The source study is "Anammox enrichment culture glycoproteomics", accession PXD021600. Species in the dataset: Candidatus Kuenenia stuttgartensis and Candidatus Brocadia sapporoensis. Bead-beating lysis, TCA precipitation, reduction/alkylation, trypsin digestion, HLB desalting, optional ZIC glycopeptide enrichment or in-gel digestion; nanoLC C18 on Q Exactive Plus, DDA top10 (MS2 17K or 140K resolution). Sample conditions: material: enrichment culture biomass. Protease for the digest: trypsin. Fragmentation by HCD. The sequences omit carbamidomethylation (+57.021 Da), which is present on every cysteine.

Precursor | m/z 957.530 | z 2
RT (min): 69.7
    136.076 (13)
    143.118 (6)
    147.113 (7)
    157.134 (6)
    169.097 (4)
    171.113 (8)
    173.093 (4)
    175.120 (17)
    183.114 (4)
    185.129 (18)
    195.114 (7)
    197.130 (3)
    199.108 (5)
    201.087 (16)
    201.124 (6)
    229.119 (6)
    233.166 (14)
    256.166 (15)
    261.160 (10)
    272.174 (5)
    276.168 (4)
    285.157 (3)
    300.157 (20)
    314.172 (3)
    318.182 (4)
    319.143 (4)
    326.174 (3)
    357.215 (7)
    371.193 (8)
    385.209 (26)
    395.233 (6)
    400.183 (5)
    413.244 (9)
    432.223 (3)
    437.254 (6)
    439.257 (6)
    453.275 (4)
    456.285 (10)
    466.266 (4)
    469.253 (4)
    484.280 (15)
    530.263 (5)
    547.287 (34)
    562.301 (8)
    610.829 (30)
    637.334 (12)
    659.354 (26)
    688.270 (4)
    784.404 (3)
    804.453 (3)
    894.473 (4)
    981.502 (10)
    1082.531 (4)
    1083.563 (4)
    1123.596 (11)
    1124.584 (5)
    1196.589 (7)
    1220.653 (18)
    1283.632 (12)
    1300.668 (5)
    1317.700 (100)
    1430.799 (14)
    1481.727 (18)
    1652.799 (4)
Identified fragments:
| m/z | ion |
|---|---|
| 175.120 | y1 |
| 276.168 | y2 |
| 637.334 | y5 |
| 784.404 | y6 |
| 1123.596 | y9 |
| 562.301 | y9^2 |
| 1220.653 | y10 |
| 610.829 | y10^2 |
| 1317.700 | y11 |
| 659.354 | y11^2 |
| 1430.799 | y12 |
| 185.129 | b2 |
| 256.166 | b3 |
| 385.209 | b4 |
| 484.280 | b5 |
| 1300.668 | y11-NH3 |
| 466.266 | b5-H2O |
| 157.134 | a2 |
| 357.215 | a4 |
| 456.285 | a5 |
| 173.093 | int. AE-CO |
| 195.114 | int. PP |
| 201.087 | int. AE |
| 201.124 | int. EV-CO |
| 229.119 | int. EV |
| 300.157 | int. AEV |
| 314.172 | int. LAE |
| 413.244 | int. LAEV |
| 437.254 | int. PPNK |
| 439.257 | int. EVLP |
| 136.076 | Imm-Y |
Top hit: ALAEVLPPPNKFPYTTR (99%)
Mods: none; Formula: C90H140N22O24; Calculated mass: 1913.0411 Da; Matched intensity: 66%; Bond coverage: 11 of 16; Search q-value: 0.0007; Taxon: Kuenenia stuttgartiensis